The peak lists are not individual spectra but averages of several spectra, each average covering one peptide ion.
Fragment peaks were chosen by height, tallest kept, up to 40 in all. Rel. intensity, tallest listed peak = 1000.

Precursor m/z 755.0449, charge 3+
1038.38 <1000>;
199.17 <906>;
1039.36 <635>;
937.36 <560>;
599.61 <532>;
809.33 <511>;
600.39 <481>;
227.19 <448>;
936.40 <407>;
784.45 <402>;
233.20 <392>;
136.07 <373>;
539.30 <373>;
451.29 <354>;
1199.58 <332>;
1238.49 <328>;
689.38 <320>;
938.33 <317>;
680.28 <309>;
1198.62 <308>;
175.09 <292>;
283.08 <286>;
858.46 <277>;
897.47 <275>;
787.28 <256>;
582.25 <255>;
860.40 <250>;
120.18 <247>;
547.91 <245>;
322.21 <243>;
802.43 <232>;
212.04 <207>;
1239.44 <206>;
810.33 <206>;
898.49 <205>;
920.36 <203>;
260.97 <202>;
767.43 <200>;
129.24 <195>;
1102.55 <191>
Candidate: LLDKENALQSITQENDEFR
Assignment confidence: 0.99
Competing matches: none found
Modified residues: none | Monoisotopic mass: 2262.1128 Da | Share of listed intensity explained: 57% | Bonds covered: 10 of 18 | Residues the ladder does not order: D3-A7, L8-Q9, S10-I11, N15-D16
Marked peaks: 1038.38 -> y8; 199.17 -> a2; 1039.36 -> y8 isotope; 937.36 -> y7; 809.33 -> y6; 227.19 -> b2; 784.45 -> b7; 451.29 -> y3; 1238.49 -> y10; 938.33 -> y7 isotope; 680.28 -> y5; 175.09 -> y1; 897.47 -> b8 or y15++; 582.25 -> b5-NH3; 120.18 -> imm(F); 547.91 -> b10-H2O++; 322.21 -> y2; 1239.44 -> y10 isotope; 810.33 -> y6 isotope; 920.36 -> y7-NH3

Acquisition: Taxon: Zea mays. Method used for fragmentation: HCD. MS2 resolution: low (0.5 m/z tolerance).